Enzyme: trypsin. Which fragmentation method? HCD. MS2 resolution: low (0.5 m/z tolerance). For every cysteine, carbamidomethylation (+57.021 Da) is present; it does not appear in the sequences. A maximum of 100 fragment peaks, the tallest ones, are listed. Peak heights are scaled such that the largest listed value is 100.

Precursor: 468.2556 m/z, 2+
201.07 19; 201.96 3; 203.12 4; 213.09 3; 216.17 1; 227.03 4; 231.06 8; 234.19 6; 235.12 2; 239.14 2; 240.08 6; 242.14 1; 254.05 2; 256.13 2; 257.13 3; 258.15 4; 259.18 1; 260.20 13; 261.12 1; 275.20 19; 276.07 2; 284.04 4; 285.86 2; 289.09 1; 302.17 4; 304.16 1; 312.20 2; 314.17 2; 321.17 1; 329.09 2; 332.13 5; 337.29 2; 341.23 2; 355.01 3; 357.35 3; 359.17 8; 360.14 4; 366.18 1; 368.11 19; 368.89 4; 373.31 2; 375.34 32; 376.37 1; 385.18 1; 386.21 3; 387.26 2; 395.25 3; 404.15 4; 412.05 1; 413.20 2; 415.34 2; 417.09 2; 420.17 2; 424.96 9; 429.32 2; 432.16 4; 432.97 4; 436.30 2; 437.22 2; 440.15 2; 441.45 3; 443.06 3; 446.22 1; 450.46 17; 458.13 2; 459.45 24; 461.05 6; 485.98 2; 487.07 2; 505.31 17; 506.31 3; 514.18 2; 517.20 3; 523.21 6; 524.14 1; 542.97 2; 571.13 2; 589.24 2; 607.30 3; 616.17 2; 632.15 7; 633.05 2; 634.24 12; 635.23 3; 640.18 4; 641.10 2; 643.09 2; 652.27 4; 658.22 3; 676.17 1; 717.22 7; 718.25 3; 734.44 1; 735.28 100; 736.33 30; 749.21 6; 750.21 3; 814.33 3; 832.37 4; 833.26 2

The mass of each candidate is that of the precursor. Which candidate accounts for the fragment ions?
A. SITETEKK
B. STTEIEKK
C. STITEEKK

A, that is, SITETEKK. Matches among the b and y ions: 10 for A, 6 for B and 6 for C.

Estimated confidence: very high, 99%
Ions assigned:
201.07 → b2
257.13 → y2-H2O
258.15 → y2-NH3
275.20 → y2
284.04 → b3-H2O
302.17 → b3
359.17 → y6-H2O++
368.11 → y6++
386.21 → y3-H2O
404.15 → y3
413.20 → b4-H2O
424.96 → y7++
459.45 → precursor-H2O++
505.31 → y4
506.31 → y4 isotope
634.24 → y5
635.23 → y5 isotope
735.28 → y6
736.33 → y6 isotope